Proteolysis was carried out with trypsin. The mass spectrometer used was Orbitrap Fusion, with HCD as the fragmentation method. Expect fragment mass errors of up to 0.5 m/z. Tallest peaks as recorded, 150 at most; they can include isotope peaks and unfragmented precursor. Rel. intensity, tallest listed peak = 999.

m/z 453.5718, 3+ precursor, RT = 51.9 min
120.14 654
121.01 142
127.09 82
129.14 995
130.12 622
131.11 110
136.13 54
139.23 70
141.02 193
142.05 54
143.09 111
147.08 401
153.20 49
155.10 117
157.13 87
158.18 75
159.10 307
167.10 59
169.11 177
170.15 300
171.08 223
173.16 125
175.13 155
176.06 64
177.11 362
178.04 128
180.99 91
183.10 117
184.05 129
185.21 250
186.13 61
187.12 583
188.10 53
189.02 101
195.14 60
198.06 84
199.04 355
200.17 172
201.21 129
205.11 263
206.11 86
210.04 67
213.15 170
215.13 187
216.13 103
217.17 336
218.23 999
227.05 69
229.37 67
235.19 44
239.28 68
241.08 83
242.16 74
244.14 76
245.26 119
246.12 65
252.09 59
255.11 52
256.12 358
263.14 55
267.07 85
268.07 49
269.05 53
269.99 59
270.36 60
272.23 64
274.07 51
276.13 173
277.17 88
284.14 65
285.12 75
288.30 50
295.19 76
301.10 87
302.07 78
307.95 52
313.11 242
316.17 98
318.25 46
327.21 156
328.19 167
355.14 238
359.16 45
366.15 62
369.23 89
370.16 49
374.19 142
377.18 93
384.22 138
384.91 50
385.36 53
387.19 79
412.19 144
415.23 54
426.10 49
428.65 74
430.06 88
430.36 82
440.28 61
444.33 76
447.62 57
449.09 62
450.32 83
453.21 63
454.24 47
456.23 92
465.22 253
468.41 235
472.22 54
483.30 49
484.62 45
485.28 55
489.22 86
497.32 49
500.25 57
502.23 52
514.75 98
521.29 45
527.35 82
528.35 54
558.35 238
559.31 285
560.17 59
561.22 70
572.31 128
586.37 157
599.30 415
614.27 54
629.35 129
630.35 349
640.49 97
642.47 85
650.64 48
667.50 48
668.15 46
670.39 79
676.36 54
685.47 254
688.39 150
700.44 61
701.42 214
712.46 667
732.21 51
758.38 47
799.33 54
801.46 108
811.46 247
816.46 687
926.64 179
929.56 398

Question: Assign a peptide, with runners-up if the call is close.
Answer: GGTDVLMVRPDAK (prob. 0.99)

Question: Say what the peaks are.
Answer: y1 at 147.08, y2 at 218.23, y4 at 430.36, y5 at 586.37, y6 at 685.47, y7 at 816.46, y9²⁺ at 514.75, y10²⁺ at 572.31, y1-H2O at 129.14, y3-NH3 at 316.17, b4-H2O at 313.11, b5-H2O or y4-H2O at 412.19, y8²⁺ or b9²⁺ at 465.22, y8 or b9 at 929.56

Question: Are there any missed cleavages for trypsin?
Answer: Missed sites: 0.

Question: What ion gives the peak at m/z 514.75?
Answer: At m/z 514.75 the ion is y9²⁺, which denotes the last 9 residues (VLMVRPDAK), charge 2+.

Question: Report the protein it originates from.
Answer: glucose-6-phosphate 1-epimerase (AB1Y20_009316, A0AB34K1R4), residues 76 to 88.